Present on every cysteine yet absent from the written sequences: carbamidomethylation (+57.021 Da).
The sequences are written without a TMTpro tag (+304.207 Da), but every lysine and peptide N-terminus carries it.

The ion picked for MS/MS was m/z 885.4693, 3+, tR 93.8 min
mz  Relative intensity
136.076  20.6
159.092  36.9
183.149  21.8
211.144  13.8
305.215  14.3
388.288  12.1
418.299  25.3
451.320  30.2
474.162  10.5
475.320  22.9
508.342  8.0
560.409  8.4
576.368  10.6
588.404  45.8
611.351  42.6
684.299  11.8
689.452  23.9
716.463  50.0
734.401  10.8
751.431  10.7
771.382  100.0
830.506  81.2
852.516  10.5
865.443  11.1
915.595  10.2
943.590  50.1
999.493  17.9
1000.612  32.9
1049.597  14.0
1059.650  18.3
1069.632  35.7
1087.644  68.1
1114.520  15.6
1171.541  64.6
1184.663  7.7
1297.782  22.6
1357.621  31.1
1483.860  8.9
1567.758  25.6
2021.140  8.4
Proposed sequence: IGIQNLGSPLWGDDICCK - 0.99
PTMs: only the fixed ones | Theoretical neutral mass: 2653.3853 Da | Bond coverage: 15 of 17 | Residues the ladder does not order: P9-L10, D14-I15
Interpreted peaks: y1 451.320, y2 611.351, y3 771.382, y5 999.493, y6 1114.520, y7 1171.541, y8 1357.621, y10 1567.758, b1 418.299, b2 475.320, b3 588.404, b4 716.463, b5 830.506, b6 943.590, b7 1000.612, b8 1087.644, b10 1297.782, b11 1483.860, b8-H2O 1069.632, a3 560.409, a6 915.595, a8 1059.650, int(PL-CO) 183.149, int(PL) 211.144, int(WGDD) 474.162, int(PLWGDD) 684.299, imm(W) 159.092, tag ion 305.215

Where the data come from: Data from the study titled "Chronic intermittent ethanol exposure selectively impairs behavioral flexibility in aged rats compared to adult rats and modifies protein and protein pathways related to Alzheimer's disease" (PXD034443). This one is from Rattus norvegicus. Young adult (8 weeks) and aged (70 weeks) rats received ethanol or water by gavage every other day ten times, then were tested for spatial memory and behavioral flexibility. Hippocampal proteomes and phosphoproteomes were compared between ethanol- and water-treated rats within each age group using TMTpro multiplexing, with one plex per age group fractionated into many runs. The sample: material: hippocampus; time: young adult (8 weeks old at start); tmt mix: ethanol gavage and water gavage rats; fraction: 11. Digestion protease: trypsin. Acquisition instrument: Q Exactive HF.